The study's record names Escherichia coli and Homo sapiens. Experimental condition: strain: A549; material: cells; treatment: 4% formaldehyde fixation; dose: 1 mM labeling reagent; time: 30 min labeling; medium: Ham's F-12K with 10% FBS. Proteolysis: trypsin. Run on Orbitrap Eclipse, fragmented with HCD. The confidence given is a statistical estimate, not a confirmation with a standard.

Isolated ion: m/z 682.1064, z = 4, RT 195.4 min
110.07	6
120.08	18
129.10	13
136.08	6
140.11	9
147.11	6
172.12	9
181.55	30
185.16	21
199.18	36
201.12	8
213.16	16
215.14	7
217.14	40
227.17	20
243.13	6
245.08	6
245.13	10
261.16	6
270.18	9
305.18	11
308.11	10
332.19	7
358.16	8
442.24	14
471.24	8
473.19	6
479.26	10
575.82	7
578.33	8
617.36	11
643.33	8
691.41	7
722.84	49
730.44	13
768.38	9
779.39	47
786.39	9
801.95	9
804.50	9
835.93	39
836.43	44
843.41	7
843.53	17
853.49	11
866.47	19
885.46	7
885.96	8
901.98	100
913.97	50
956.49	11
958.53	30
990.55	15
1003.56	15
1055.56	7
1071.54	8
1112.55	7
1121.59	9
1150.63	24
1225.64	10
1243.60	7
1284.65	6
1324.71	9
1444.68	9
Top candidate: ILEDLDSLGVLIC[Carbamidomethyl]YMHNK[Propionyl]IHSAK (90%)
Modified residues: carbamidomethylation on C13 and propionylation on K18
Monoisotopic mass: 2724.3979 Da
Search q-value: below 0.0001
Protein's organism: Homo sapiens
Measured neutral mass: 2724.396 Da
Stretches of unproven order: E3-D4, D6-S7, N17-I19, S21-A22
Peak assignments: 110.07 imm(H), 129.10 y1-H2O, 136.08 imm(Y), 147.11 y1, 185.16 internal VL-CO, 199.18 a2, 201.12 y2-NH3, 213.16 internal VL, 215.14 internal LE-CO, 227.17 b2, 243.13 internal LE, 245.08 internal ED, 270.18 internal LGV, 305.18 y3, 358.16 internal LED, 442.24 y4, 471.24 b4, 473.19 internal EDLD, 722.84 y11²⁺, 768.38 b7-H2O, 779.39 y12²⁺, 786.39 b7, 835.93 y13²⁺, 836.43 y13²⁺ 13C, 853.49 y7, 885.46 y14²⁺, 885.96 y14²⁺ 13C, 913.97 y15²⁺, 956.49 b9, 990.55 y8, 1055.56 b10, 1071.54 y18²⁺, 1121.59 y9, 1150.63 b11-H2O, 1284.65 y10, 1444.68 y11